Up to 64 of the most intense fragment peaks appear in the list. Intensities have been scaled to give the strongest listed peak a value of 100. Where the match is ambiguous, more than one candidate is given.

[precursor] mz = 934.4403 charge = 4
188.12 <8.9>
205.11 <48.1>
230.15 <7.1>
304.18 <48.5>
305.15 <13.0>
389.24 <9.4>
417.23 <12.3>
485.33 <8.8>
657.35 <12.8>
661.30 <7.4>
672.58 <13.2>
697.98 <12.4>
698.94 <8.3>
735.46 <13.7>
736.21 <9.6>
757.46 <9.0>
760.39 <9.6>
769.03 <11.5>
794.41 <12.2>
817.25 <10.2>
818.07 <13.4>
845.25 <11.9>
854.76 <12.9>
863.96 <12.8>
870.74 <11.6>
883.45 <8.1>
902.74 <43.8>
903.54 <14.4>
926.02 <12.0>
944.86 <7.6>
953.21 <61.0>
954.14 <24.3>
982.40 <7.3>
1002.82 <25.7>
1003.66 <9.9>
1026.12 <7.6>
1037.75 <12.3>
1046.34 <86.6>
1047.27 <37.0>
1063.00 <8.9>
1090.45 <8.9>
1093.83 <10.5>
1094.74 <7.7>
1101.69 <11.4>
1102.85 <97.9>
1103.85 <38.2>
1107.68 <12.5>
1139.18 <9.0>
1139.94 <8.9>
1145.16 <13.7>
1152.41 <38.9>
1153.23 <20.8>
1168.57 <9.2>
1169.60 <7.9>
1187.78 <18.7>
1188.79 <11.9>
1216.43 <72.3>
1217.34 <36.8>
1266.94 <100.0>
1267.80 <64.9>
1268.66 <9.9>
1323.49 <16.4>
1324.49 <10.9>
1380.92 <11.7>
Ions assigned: y24^2 (1266.94); y20^2 (1102.85); y19^2 (1046.34); y23^2 (1216.43); y17^2 (953.21); b3 (304.18); b2 (205.11); y16^2 (902.74); y21^2 (1152.41); y18^2 (1002.82); y22^2 or b34^3 (1187.78); y25^2 (1323.49); y20^3 (735.46); y5 (657.35); y19^3 (697.98); b4 (417.23); y6 (794.41); y13^2 (760.39); y10 (1168.57); b7-H2O (757.46); b10 (1090.45); y3 (485.33); y10 13C (1169.60); b6 (661.30)
Best hit: GM[+15.9949]VLDENSNNLTGAVISVTGINHDVTSGEHGDYFR
Probability correct: 99%
Molecular formula: C157H244N46O58S
Theoretical neutral mass: 3733.7278 Da
Matched intensity: 57%
Bond coverage: 18 of 34
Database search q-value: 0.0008
Observed mass: 3733.732 Da
Stretches of unproven order: G1-M2, D5-E6, N7-N10, G13-A14, G20-N22, H23-V25, T26-E29, G31-D32, Y33-R35

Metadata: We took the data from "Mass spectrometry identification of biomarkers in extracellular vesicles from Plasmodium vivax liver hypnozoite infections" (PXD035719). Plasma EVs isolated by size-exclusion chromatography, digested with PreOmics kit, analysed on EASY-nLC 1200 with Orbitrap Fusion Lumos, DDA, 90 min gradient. Protease for the digest: trypsin. Instrument and fragmentation method: Orbitrap Fusion Lumos, HCD. Fragment m/z values are accurate only to about 0.5.